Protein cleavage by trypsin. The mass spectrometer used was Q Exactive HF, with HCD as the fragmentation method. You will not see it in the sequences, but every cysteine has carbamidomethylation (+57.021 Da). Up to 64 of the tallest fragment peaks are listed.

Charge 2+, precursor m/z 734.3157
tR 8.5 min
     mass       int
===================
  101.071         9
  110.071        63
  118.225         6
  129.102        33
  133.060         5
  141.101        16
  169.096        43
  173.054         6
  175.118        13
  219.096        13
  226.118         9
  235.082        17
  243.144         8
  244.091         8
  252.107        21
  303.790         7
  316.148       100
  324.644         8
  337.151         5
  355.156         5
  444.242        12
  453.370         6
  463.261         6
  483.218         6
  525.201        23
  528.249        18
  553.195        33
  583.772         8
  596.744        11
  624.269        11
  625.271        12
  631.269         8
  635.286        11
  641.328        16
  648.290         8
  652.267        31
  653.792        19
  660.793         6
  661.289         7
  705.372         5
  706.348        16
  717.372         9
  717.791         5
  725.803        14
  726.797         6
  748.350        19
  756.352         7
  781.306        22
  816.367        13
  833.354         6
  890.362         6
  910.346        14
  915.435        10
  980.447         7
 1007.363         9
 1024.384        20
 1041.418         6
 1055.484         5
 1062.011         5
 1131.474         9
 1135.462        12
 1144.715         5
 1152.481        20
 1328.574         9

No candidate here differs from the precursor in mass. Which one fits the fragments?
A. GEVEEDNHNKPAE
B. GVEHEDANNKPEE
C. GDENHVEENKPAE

C

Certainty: secure
Peak labels: H immonium at 110.071; int(PA-CO) at 141.101; int(PA) at 169.096; b2 at 173.054; y2 at 219.096; int(NK) at 243.144; int(EN) at 244.091; int(NH) at 252.107; y3 at 316.148; y4 at 444.242; a5 at 525.201; b5 at 553.195; y10 2+ at 583.772; a6 at 624.269; b11 2+ at 625.271; y11 2+ at 648.290; b6 at 652.267; b12 2+ at 660.793; b12 2+ 13C at 661.289; precursor-NH3 2+ at 725.803; b7 at 781.306; y7 at 816.367; b8 at 910.346; y8 at 915.435; b9-NH3 at 1007.363; b9 at 1024.384; b10-NH3 at 1135.462; b10 at 1152.481